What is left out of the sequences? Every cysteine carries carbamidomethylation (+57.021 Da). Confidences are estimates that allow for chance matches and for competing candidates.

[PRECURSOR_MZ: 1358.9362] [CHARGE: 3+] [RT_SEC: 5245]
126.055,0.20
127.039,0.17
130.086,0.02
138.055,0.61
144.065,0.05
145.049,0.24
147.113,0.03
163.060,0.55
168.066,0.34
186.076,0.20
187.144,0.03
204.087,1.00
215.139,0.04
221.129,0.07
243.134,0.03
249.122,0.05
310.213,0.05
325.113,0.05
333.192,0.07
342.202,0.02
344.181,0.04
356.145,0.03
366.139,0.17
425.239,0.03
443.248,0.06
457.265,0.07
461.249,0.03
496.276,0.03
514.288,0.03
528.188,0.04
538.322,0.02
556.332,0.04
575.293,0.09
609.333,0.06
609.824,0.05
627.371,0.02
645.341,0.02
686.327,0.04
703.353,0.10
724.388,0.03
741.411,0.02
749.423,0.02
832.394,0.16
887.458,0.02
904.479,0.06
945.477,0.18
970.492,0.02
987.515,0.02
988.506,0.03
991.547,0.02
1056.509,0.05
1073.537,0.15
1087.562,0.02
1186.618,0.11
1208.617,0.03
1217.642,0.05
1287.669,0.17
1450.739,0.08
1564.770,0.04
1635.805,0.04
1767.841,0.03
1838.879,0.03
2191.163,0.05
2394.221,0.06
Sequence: ITIEVANYTLQLEQNQWK plus an N-glycan near 1882 Da; its composition is open, taking the precursor as the M+2 isotope peak - fairly confident, 90%
Assignments: 204.09 -> oxonium HexNAc | 138.06 -> oxonium HexNAc fragment | 168.07 -> oxonium HexNAc-2H2O | 186.08 -> oxonium HexNAc-H2O | 945.48 -> y7 | 366.14 -> oxonium HexHexNAc | 1287.67 -> y10 | 832.39 -> y6 | 1073.54 -> y8 | 1186.62 -> y9 | 703.35 -> y5 | 575.29 -> y4 | 1450.74 -> y11 | 333.19 -> y2 | 457.27 -> b4 | 443.25 -> int. TIEV | 2394.22 -> Y1 | 904.48 -> b8 | 144.07 -> oxonium HexNAc fragment | 310.21 -> b3-H2O | 1056.51 -> y8-NH3 | 2191.16 -> Y0 | 1564.77 -> y12 | 215.14 -> b2 | 556.33 -> b5 | 1635.81 -> y13 | 528.19 -> oxonium Hex2HexNAc | 344.18 -> int. TIE | 686.33 -> y5-NH3 | 461.25 -> y3 | 147.11 -> y1 | 187.14 -> a2 | 988.51 -> b9-NH3 | 243.13 -> int. IE | 724.39 -> b7-NH3 | 987.52 -> b9-H2O | 887.46 -> b8-NH3 | 627.37 -> b6 | 741.41 -> b7 | 538.32 -> b5-H2O | 130.09 -> y1-NH3 | 342.20 -> int. IEV

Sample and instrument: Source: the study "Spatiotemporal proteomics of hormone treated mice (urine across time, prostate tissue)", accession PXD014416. Organism(s): Mus musculus. The sample: material: prostate; treatment: untreated; time: 8 weeks. Cleaved with trypsin. Spectra were recorded on Q Exactive using HCD fragmentation.